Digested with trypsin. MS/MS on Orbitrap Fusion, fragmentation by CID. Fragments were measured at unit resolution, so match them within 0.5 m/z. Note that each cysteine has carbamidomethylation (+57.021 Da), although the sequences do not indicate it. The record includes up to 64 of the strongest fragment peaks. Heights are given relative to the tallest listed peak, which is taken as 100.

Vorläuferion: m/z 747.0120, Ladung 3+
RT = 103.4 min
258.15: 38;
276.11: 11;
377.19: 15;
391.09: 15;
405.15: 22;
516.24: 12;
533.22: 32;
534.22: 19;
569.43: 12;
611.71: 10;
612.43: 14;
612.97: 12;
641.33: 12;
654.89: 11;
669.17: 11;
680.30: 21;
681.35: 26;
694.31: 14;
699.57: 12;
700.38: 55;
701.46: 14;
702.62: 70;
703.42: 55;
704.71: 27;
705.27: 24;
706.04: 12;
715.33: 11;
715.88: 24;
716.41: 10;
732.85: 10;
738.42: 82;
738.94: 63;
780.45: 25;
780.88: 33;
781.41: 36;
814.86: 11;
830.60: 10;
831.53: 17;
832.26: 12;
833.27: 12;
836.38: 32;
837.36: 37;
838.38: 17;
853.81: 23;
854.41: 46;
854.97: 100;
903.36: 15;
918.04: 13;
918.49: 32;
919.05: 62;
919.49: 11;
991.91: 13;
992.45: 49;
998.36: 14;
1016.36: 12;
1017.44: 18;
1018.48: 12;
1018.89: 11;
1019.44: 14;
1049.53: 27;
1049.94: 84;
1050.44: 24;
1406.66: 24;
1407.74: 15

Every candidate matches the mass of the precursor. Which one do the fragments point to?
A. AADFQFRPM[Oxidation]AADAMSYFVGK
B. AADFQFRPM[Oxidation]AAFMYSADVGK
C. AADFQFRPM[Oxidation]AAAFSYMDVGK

AADFQFRPM[Oxidation]AADAMSYFVGK, candidate A. Matching b and y ions: 17 for A, 15 for B and 13 for C.

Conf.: 98%
Explained peaks:
258.15,b3
377.19,a4
405.15,b4
516.24,b5-NH3
533.22,b5
611.71,b11++
669.17,b12++
680.30,b6
700.38,y6
701.46,y6 M+1
702.62,y13++
704.71,b13++
780.45,y14++
831.53,y7
836.38,b7
854.41,y15++
918.04,y16++
991.91,y17++
1017.44,y9
1018.89,b18++